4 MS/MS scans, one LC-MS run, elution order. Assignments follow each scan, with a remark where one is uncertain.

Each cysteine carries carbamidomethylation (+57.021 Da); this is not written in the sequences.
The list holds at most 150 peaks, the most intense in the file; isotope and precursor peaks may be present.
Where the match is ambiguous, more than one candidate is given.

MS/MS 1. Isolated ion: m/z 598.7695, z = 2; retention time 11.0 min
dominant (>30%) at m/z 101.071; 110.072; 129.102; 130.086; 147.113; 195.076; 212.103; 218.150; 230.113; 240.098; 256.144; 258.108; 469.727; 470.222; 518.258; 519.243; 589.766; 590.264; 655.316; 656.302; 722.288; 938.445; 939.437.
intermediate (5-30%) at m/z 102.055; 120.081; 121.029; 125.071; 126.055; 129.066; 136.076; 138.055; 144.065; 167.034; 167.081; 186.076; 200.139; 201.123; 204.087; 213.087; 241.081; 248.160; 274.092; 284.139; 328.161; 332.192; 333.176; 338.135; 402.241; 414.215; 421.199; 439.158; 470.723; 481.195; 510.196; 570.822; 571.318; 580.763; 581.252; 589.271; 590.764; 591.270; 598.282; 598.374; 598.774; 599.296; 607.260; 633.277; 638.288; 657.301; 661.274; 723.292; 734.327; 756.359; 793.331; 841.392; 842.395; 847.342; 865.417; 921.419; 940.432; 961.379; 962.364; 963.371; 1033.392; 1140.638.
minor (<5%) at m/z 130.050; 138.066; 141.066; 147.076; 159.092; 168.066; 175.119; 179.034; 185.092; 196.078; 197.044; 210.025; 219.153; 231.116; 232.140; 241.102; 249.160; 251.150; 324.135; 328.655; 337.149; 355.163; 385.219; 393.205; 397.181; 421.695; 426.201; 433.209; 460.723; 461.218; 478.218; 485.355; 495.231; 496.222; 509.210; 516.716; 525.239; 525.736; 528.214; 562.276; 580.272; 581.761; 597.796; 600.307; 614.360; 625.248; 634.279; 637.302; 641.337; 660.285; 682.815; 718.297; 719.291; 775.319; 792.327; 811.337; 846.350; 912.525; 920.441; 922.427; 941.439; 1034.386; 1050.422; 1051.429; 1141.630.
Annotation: 147.11 -> y(1) +K, 218.15 -> y(2) +A, 333.18 -> y(3) +N[+0.9840], 519.24 -> y(5) +GE, 656.30 -> y(6) +H, 328.66 -> y(6)(2+), 842.40 -> y(7) +W, 421.70 -> y(7)(2+), 939.44 -> y(8) +P, 470.22 -> y(8)(2+), 258.11 -> b(2) +QE, 355.16 -> b(3) +P, 1050.42 -> b(9), 129.10 -> y(1)-H2O, 130.09 -> y(1)-NH3, 200.14 -> y(2)-H2O, 201.12 -> y(2)-NH3, 638.29 -> y(6)-H2O, 921.42 -> y(8)-H2O, 461.22 -> y(8)-H2O(2+), 240.10 -> b(2)-H2O, 241.08 -> b(2)-NH3, 337.15 -> b(3)-H2O, 338.14 -> b(3)-NH3, 660.29 -> b(5)-H2O, 661.27 -> b(5)-NH3, 718.30 -> b(6)-NH3, 846.35 -> b(7)-H2O, 847.34 -> b(7)-NH3, 961.38 -> b(8)-H2O, 962.36 -> b(8)-NH3, 481.20 -> b(8)-H2O(2+), 1033.39 -> b(9)-NH3, 516.72 -> b(9)-H2O(2+), 101.07 -> a(1), 230.11 -> a(2), 589.77 -> p-H2O(2+), 598.77 -> p(2+), 256.14 -> int PW-CO, 284.14 -> int PW, 421.20 -> int PWH, 439.16 -> int HGEN[+0.9840], 722.29 -> int PWHGEN[+0.9840], 102.06 -> E immonium, 110.07 -> H immonium, 159.09 -> W immonium, 219.15 -> y(2) 13C, 231.12 -> a(2) 13C, 241.10 -> b(2)-H2O 13C, 470.72 -> y(8)(2+) 13C, 590.26 -> p-H2O(2+) 13C, 590.76 -> p-H2O(2+) 13C2, 591.27 -> p-H2O(2+) 13C3, 657.30 -> y(6) 13C, 723.29 -> int PWHGEN[+0.9840] 13C, 922.43 -> y(8)-H2O 13C, 940.43 -> y(8) 13C, 941.44 -> y(8) 13C2, 963.37 -> b(8)-NH3 13C, 1051.43 -> b(9) 13C
Ranked matches:
- QEPWHGEN[+0.9840]AK, near certain
Cleavages seen: 7 of 9; Protein match: Semenogelin-1 (SEMG1, P04279); Residues: 395-404; Organism: Homo sapiens

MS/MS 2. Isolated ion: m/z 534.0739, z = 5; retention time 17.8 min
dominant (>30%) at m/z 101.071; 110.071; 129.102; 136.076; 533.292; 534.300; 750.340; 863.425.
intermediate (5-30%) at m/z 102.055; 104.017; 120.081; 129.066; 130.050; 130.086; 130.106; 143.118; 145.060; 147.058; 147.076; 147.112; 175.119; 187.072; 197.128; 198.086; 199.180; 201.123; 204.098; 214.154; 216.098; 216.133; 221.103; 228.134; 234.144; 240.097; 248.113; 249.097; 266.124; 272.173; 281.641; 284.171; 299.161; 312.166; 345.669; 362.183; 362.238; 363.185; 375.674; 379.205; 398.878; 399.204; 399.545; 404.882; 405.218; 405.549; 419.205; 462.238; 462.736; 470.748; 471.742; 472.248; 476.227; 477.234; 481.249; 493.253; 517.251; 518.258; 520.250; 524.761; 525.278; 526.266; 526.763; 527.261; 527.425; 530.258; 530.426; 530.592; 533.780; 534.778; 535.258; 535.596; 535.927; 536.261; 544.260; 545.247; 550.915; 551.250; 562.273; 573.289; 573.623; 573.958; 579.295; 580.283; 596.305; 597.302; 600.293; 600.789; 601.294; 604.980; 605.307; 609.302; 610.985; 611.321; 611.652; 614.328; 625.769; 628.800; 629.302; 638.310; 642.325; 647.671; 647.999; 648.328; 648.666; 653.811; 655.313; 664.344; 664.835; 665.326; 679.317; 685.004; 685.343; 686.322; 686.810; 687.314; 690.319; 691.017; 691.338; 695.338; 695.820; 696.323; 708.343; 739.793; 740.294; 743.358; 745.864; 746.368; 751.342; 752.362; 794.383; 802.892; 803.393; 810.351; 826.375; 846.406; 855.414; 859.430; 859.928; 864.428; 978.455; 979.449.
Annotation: 147.11 -> y(1) +K, 234.14 -> y(2) +S, 362.24 -> y(3) +K, 614.33 -> y(5) +HD, 471.74 -> y(8)(2+) +GRD, 600.29 -> y(10)(2+) +QE, 664.34 -> y(11)(2+) +K, 745.86 -> y(12)(2+) +Y, 802.89 -> y(13)(2+) +N, 859.43 -> y(14)(2+) +L, 573.29 -> y(14)(3+), 610.99 -> y(15)(3+) +L, 266.12 -> b(2) +QH, 379.21 -> b(3) +L, 493.25 -> b(5) +GG, 580.28 -> b(6) +S, 708.34 -> b(7) +Q, 685.00 -> b(18)(3+), 129.10 -> y(1)-H2O, 130.09 -> y(1)-NH3, 216.13 -> y(2)-H2O, 596.31 -> y(5)-H2O, 597.30 -> y(5)-NH3, 462.74 -> y(8)-H2O(2+), 794.38 -> y(13)-NH3(2+), 248.11 -> b(2)-H2O, 249.10 -> b(2)-NH3, 362.18 -> b(3)-NH3, 419.21 -> b(4)-NH3, 476.23 -> b(5)-NH3, 562.27 -> b(6)-H2O, 281.64 -> b(6)-H2O(2+), 690.32 -> b(7)-H2O, 345.67 -> b(7)-H2O(2+), 101.07 -> a(1), 228.13 -> int LGG, 102.06 -> E immonium, 110.07 -> H immonium, 136.08 -> Y immonium, 130.11 -> y(1)-H2O 13C, 363.19 -> b(3)-NH3 13C, 573.62 -> y(14)(3+) 13C, 573.96 -> y(14)(3+) 13C2, 600.79 -> y(10)(2+) 13C, 601.29 -> y(10)(2+) 13C2, 611.32 -> y(15)(3+) 13C, 611.65 -> y(15)(3+) 13C2, 685.34 -> b(18)(3+) 13C, 746.37 -> y(12)(2+) 13C, 803.39 -> y(13)(2+) 13C, 859.93 -> y(14)(2+) 13C
Ranked matches:
- QHLGGSQQLLNYKQEGRDHDKSK, near certain
Cleavages seen: 16 of 22; Protein match: Semenogelin-2 (SEMG2, Q02383); Residues: 98-120; Organism: Homo sapiens

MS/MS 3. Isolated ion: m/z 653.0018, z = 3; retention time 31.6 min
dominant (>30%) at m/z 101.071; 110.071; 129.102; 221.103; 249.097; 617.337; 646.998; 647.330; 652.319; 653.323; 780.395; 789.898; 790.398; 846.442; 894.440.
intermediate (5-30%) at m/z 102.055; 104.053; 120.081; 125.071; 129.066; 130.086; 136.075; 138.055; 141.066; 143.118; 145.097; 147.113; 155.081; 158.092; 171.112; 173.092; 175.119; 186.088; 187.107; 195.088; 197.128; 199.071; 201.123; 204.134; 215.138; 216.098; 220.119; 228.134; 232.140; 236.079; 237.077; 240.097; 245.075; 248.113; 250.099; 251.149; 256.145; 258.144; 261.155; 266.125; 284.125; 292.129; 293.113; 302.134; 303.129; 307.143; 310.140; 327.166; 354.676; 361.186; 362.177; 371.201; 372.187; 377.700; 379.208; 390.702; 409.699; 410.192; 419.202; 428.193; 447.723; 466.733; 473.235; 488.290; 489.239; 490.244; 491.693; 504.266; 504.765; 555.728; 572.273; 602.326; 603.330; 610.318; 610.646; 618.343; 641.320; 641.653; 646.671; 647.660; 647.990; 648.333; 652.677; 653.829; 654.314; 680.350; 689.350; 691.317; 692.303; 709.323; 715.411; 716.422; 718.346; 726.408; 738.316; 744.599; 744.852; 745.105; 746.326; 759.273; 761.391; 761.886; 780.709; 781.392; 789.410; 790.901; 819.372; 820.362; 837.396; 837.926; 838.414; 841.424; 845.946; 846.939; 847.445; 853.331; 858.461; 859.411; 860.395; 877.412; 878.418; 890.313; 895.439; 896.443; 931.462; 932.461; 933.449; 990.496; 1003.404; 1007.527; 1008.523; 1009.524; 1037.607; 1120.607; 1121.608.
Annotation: 175.12 -> y(1) +R, 232.14 -> y(2) +G, 361.19 -> y(3) +E, 489.24 -> y(4) +Q, 617.34 -> y(5) +K, 780.40 -> y(6) +Y, 390.70 -> y(6)(2+), 894.44 -> y(7) +N, 447.72 -> y(7)(2+), 1007.53 -> y(8) +L, 504.27 -> y(8)(2+), 1120.61 -> y(9) +L, 689.35 -> y(11)(2+) +Q[+0.9840]Q, 761.39 -> y(13)(2+) +GS, 789.90 -> y(14)(2+) +G, 846.44 -> y(15)(2+) +L, 610.32 -> y(16)(3+) +H, 266.13 -> b(2) +QH, 379.21 -> b(3) +L, 709.32 -> b(7), 419.20 -> b(8)(2+) +Q, 158.09 -> y(1)-NH3, 877.41 -> y(7)-NH3, 990.50 -> y(8)-NH3, 680.35 -> y(11)-H2O(2+), 837.93 -> y(15)-NH3(2+), 248.11 -> b(2)-H2O, 249.10 -> b(2)-NH3, 362.18 -> b(3)-NH3, 691.32 -> b(7)-H2O, 692.30 -> b(7)-NH3, 819.37 -> b(8)-H2O, 820.36 -> b(8)-NH3, 410.19 -> b(8)-H2O(2+), 932.46 -> b(9)-H2O, 933.45 -> b(9)-NH3, 466.73 -> b(9)-H2O(2+), 101.07 -> a(1), 647.00 -> p-H2O(3+), 647.33 -> p-NH3(3+), 143.12 -> int LG-CO, 171.11 -> int LG, 228.13 -> int LN, 251.15 -> int HL, 102.06 -> E immonium, 110.07 -> H immonium, 136.08 -> Y immonium, 250.10 -> b(2)-NH3 13C, 490.24 -> y(4) 13C, 504.77 -> y(8)(2+) 13C, 618.34 -> y(5) 13C, 647.66 -> p-NH3(3+) 13C, 647.99 -> p-NH3(3+) 13C2, 761.89 -> y(13)(2+) 13C, 781.39 -> y(6) 13C, 790.40 -> y(14)(2+) 13C, 790.90 -> y(14)(2+) 13C2, 846.94 -> y(15)(2+) 13C, 847.45 -> y(15)(2+) 13C2, 878.42 -> y(7)-NH3 13C, 895.44 -> y(7) 13C, 896.44 -> y(7) 13C2, 1008.52 -> y(8) 13C, 1009.52 -> y(8) 13C2, 1121.61 -> y(9) 13C
Ranked matches:
- QHLGGSQ[+0.9840]QLLNYKQEGR, toss-up
- QHLGGSQQ[+0.9840]LLNYKQEGR, toss-up
Protein match: Semenogelin-2 (SEMG2, Q02383); Residues: 98-114; Organism: Homo sapiens

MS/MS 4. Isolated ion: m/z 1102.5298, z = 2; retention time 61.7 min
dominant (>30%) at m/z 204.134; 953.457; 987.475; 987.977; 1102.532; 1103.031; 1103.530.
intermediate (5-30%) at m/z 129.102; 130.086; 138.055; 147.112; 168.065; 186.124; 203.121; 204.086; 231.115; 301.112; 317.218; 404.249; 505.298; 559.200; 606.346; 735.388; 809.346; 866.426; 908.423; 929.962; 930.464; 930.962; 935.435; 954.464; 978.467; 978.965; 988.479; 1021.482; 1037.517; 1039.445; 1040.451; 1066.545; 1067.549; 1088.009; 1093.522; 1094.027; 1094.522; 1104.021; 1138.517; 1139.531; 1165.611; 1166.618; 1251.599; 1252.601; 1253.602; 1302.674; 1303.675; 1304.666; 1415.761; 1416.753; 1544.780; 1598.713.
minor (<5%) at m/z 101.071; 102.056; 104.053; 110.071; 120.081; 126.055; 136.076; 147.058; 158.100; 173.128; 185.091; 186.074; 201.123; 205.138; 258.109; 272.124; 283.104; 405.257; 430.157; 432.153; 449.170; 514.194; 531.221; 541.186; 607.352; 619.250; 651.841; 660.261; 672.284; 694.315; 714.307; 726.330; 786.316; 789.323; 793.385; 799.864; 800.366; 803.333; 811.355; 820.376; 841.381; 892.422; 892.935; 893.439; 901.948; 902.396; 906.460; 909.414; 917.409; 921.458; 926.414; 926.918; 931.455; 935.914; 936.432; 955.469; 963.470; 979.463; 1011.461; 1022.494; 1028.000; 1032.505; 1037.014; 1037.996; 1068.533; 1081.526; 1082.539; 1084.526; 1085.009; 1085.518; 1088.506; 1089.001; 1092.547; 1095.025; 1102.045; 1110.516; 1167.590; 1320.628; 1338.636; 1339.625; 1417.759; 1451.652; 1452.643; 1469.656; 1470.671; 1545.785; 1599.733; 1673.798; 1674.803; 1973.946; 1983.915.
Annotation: 147.11 -> y(1) +K, 204.13 -> y(2) +G, 317.22 -> y(3) +I, 404.25 -> y(4) +S, 505.30 -> y(5) +T, 606.35 -> y(6) +T, 735.39 -> y(7) +E, 866.43 -> y(8) +M, 953.46 -> y(9) +S, 1066.55 -> y(10) +I, 1165.61 -> y(11) +V, 1302.67 -> y(12) +H, 651.84 -> y(12)(2+), 1415.76 -> y(13) +L, 1544.78 -> y(14) +E, 929.96 -> y(17)(2+) +GQE, 1973.95 -> y(18) +N[+0.9840], 987.48 -> y(18)(2+), 1037.01 -> y(19)(2+) +V, 231.12 -> b(2) +MV, 531.22 -> b(5) +N[+0.9840]GQ, 660.26 -> b(6) +E, 902.40 -> b(8) +EL, 1039.45 -> b(9) +H, 1138.52 -> b(10) +V, 1251.60 -> b(11) +I, 1338.64 -> b(12) +S, 1469.66 -> b(13) +M, 1598.71 -> b(14) +E, 799.86 -> b(14)(2+), 129.10 -> y(1)-H2O, 130.09 -> y(1)-NH3, 186.12 -> y(2)-H2O, 935.44 -> y(9)-H2O, 892.94 -> y(16)-NH3(2+), 921.46 -> y(17)-NH3(2+), 978.47 -> y(18)-H2O(2+), 1028.00 -> y(19)-H2O(2+), 514.19 -> b(5)-NH3, 1320.63 -> b(12)-H2O, 1451.65 -> b(13)-H2O, 726.33 -> b(13)-H2O(2+), 841.38 -> b(15)-H2O(2+), 935.91 -> b(17)-NH3(2+), 1983.92 -> b(18)-NH3, 203.12 -> a(2), 1110.52 -> a(10), 1093.52 -> p-H2O(2+), 1102.53 -> p(2+), 173.13 -> int IS-CO, 201.12 -> int IS, 258.11 -> int QE, 272.12 -> int VN[+0.9840]G, 301.11 -> int N[+0.9840]GQ, 430.16 -> int N[+0.9840]GQE, 449.17 -> int SMET, 101.07 -> Q immonium, 102.06 -> E immonium, 104.05 -> M immonium, 110.07 -> H immonium, 205.14 -> y(2) 13C, 607.35 -> y(6) 13C, 800.37 -> b(14)(2+) 13C, 893.44 -> y(16)-NH3(2+) 13C, 930.46 -> y(17)(2+) 13C, 930.96 -> y(17)(2+) 13C2, 936.43 -> y(9)-H2O 13C, 954.46 -> y(9) 13C, 955.47 -> y(9) 13C2, 978.97 -> y(18)-H2O(2+) 13C, 979.46 -> y(18)-H2O(2+) 13C2, 987.98 -> y(18)(2+) 13C, 988.48 -> y(18)(2+) 13C2, 1037.52 -> y(19)(2+) 13C, 1040.45 -> b(9) 13C, 1067.55 -> y(10) 13C, 1094.03 -> p-H2O(2+) 13C, 1094.52 -> p-H2O(2+) 13C2, 1095.03 -> p-H2O(2+) 13C3, 1103.03 -> p(2+) 13C, 1103.53 -> p(2+) 13C2, 1166.62 -> y(11) 13C, 1252.60 -> b(11) 13C, 1253.60 -> b(11) 13C2, 1303.68 -> y(12) 13C, 1416.75 -> y(13) 13C, 1417.76 -> y(13) 13C2, 1452.64 -> b(13)-H2O 13C, 1470.67 -> b(13) 13C, 1545.79 -> y(14) 13C
Ranked matches:
- MVN[+0.9840]GQEELHVISMETTSIGK, near certain
Cleavages seen: 18 of 19; Protein match: Protein-glutamine gamma-glutamyltransferase 4 (TGM4, P49221); Residues: 400-419; Organism: Homo sapiens

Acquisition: The sample comes from Homo sapiens. Digestion of the proteins employed trypsin. Fragmentation was done with HCD.